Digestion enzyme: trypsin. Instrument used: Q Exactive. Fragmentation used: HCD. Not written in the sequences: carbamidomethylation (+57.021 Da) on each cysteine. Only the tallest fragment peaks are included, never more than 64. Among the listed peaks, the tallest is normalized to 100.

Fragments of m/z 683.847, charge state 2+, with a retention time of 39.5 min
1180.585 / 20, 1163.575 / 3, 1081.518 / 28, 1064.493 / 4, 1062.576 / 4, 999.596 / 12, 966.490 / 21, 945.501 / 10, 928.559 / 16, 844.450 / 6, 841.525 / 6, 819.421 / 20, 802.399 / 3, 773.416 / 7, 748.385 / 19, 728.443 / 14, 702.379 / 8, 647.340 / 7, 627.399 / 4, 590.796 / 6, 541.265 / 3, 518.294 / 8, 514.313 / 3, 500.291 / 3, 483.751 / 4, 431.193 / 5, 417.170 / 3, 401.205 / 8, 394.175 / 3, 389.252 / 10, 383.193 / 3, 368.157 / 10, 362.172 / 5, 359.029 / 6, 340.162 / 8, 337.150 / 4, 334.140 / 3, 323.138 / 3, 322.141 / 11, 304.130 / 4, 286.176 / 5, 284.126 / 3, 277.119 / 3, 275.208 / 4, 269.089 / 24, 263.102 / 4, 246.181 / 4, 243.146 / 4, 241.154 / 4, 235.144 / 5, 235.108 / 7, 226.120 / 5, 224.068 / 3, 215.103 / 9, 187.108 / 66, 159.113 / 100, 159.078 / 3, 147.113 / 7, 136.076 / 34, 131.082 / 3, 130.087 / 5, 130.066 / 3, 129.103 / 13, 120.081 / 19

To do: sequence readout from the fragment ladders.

With a charge of 2+, the precursor at m/z 683.847 amounts to 1365.679 Da as a neutral molecule.

y ions read from the C-terminal end; the starting point is water plus a proton (19.018):
y1 147.113: +128.095 = K
y2 275.208: +128.095 = K
y3 389.252: +114.044 = N
y4 518.294: +129.042 = E
y5 647.340: +129.046 = E
y6 748.385: +101.045 = T
y7 819.421: +71.036 = A
y8 966.490: +147.069 = F
y9 1081.518: +115.028 = D
y10 1180.585: +99.067 = V
Last y -> MH+ (whole peptide): 186.10 = maybe S + V; order not shown

b series, N-terminal residue first, counted from a proton (1.007):
b2 187.108: +186.101 = maybe S + V; order not shown
b3 286.176: +99.068 = V
b4 401.205: +115.029 = D

What the steps support is [186.101]VDFATEENKK; they leave the rest open.

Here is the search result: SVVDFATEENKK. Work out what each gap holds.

Gap 186.101 -> SV (186.100)
Peptide mass: 1365.678 Da (calculated).

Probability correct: 99%
Fragment annotation: 120.081 = imm(F), 129.103 = y1-H2O+, 130.087 = y1-NH3+, 147.113 = y1+, 159.113 = a2+, 187.108 = b2+, 215.103 = internal VD, 235.108 = internal DF-CO, 243.146 = internal NK, 263.102 = internal DF, 275.208 = y2+, 286.176 = b3+, 334.140 = internal DFA, 362.172 = internal VDF, 383.193 = b4-H2O+, 389.252 = y3+, 401.205 = b4+, 483.751 = y8++, 518.294 = y4+, 541.265 = y9++, 590.796 = y10++, 647.340 = y5+, 748.385 = y6+, 802.399 = y7-NH3+, 819.421 = y7+, 966.490 = y8+, 1064.493 = y9-NH3+, 1081.518 = y9+, 1180.585 = y10+